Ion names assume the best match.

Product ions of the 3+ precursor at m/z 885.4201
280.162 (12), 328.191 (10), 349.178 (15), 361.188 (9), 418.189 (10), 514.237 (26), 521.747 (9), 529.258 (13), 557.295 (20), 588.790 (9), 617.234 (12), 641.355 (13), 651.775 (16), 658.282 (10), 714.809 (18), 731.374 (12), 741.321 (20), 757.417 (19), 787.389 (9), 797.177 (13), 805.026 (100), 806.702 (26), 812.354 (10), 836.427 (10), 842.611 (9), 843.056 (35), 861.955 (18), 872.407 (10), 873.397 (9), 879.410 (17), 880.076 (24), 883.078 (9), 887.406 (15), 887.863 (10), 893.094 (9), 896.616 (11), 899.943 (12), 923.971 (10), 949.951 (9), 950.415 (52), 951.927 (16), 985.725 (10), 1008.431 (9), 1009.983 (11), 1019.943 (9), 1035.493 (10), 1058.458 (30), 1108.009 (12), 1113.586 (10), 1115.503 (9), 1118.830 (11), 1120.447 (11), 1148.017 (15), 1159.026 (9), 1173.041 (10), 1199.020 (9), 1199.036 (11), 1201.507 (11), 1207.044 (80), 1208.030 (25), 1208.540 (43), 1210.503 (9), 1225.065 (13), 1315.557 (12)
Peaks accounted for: y11 2+ = 714.81, y15 2+ = 950.42, y17 2+ +TD = 1058.46, y20 2+ +PSI = 1207.04, y20 3+ = 805.03, b10 = 1113.59, b10 2+ = 557.30
Peptide matches:
* KIPSITDPNFINNC[+57.0215]LDAHNEWR - 0.55
Observed mass: 2653.238 Da

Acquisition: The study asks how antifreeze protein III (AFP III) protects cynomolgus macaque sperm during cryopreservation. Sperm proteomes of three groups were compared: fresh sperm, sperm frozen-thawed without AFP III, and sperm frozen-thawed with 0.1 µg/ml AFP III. Recorded for this sample: organism: Macaca fascicularis; material: sperm. Digestion of the proteins employed trypsin. MS used: timsTOF Pro.